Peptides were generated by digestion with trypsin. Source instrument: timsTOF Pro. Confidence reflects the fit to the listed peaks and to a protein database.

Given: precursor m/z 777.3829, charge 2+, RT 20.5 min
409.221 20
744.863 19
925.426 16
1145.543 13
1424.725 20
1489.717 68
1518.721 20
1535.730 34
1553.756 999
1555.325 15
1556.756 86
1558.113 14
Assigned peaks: {"409.22": "y3 +YAR", "925.43": "y9", "1145.54": "b12"}
Assignment: ARSSQVSSAVGDYAR
ID confidence: 0.60
Also possible: none